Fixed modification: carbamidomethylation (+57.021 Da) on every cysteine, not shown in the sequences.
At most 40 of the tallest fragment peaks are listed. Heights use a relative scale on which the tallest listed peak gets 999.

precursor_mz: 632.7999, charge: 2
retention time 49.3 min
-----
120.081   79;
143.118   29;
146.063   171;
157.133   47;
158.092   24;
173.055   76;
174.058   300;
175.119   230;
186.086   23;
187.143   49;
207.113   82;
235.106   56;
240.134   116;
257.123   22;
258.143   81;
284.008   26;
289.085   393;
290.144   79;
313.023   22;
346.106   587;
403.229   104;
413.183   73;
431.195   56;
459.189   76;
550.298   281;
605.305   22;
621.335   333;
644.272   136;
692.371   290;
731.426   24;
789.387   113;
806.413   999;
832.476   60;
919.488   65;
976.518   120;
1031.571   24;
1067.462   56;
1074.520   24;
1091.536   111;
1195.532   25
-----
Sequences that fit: {"(+42.01)-MDGINAAFLDR": "99%"}
Mods: acetylation on the N-terminus; Molecular formula: C54H85N15O18S; Monoisotopic mass: 1263.5918 Da; Protein: Endonuclease/exonuclease/phosphatase family domain-containing protein 1 (EEPD1, Q7L9B9); Species: Homo sapiens; Neutral mass: 1263.585 Da; Residues the ladder does not order: none
Labelled peaks: 120.081 -> imm F, 146.063 -> a1, 158.092 -> y1-NH3, 173.055 -> internal DG, 174.058 -> b1, 175.119 -> y1, 186.086 -> internal NA, 257.123 -> internal NAA, 289.085 -> b2, 290.144 -> y2, 346.106 -> b3, 403.229 -> y3, 431.195 -> a4, 459.189 -> b4, 550.298 -> y4, 621.335 -> y5, 644.272 -> b6, 692.371 -> y6, 789.387 -> y7-NH3, 806.413 -> y7, 976.518 -> y9, 1074.520 -> y10-NH3, 1091.536 -> y10

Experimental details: Source species: Homo sapiens. Enzyme used for proteolysis: trypsin. The fragmentation method was HCD.